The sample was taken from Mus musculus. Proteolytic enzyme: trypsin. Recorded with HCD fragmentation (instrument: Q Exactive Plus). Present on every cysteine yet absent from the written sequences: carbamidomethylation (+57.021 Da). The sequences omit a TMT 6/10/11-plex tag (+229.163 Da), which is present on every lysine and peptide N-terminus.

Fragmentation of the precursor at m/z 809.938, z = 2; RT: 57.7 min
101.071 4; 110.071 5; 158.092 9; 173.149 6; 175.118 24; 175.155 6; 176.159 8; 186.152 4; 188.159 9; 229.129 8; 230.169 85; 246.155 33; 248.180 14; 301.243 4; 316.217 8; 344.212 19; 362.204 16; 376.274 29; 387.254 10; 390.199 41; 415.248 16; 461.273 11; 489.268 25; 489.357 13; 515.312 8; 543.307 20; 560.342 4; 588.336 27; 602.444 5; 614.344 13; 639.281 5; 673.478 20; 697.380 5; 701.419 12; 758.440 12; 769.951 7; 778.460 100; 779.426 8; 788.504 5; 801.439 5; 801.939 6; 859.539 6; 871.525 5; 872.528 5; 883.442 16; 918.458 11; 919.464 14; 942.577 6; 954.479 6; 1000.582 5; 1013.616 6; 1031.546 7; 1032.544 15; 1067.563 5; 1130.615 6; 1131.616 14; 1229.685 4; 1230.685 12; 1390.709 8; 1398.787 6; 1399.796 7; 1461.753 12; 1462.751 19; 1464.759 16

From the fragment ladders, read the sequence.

For the precursor at m/z 809.938 in charge state 2+, the neutral mass is 1617.861 Da.

y ions in order from the C-terminus, measured from water plus a proton (19.018):
y1 175.118: +156.100 = R
y2 246.155: +71.037 = A
y? 918.458: +672.303 = an unread stretch
y? 1031.546: +113.088 = L/I
y? 1130.615: +99.069 = V
y? 1229.685: +99.070 = V
Taking the last y ion from MH+ leaves 389.18 = C(+57.02) with the terminal +229.16

In the b series, reading runs from the N-terminus and begins at a proton (1.007):
b1 390.199: +389.192 = C(+57.02) with the terminal +229.16
b2 489.268: +99.069 = V
b3 588.336: +99.068 = V
b4 701.419: +113.083 = L/I
b5 758.440: +57.021 = G
b6 871.525: +113.085 = L/I

Joining the ladders at b 871.525 and y 246.155: 502.20 = an unread stretch

Result: CVVLGL{502.20}AR, incomplete where a mass is shown. Leu and Ile weigh the same, so both are written L.

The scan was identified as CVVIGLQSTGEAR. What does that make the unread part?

QSTGE accounts for the 502.20 gap (calc. 502.202).
Total: 1617.871 Da calculated, 1617.861 Da from the precursor.

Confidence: 0.99
Ion assignments: immonium Q (101.071), y1-NH3 (158.092), y1 (175.118), y2-NH3 (229.129), whole tag (230.169), y2 (246.155), a1 (362.204), b1 (390.199), a2 (461.273), b2 (489.268), a3 (560.342), b3 (588.336), b4 (701.419), b5 (758.440), b6 (871.525), y9 (918.458), y10 (1031.546), y11 (1130.615), y12 (1229.685)